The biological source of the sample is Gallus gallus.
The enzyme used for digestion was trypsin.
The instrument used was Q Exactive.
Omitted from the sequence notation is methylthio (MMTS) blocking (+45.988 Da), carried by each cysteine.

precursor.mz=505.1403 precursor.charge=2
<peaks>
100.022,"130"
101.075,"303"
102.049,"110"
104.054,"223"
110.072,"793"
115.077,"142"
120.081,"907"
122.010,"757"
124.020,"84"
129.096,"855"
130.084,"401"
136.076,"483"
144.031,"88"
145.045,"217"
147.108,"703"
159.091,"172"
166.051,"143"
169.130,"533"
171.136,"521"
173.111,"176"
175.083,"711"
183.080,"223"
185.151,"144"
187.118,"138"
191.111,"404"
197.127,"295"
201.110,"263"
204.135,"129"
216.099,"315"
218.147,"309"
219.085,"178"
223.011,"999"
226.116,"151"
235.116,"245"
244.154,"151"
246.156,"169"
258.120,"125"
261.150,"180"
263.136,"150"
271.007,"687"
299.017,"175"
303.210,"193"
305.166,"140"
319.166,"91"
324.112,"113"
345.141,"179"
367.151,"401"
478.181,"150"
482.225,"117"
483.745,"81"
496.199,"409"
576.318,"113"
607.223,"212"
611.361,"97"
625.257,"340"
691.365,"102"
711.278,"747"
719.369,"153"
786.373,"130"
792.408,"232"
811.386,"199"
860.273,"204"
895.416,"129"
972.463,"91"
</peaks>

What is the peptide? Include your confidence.
1. CCSQECAK - firm

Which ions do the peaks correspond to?
218.147: y2, 367.151: y3, 496.199: y4, 711.278: y6, 860.273: y7, 130.084: y1-NH3, 478.181: y4-H2O, 607.223: y5-NH3, 122.010: a1, 271.007: a2, 345.141: internal-SQE

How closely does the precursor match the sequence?
The calculated m/z equals 505.1406; accordingly, the error equals -0.5 ppm.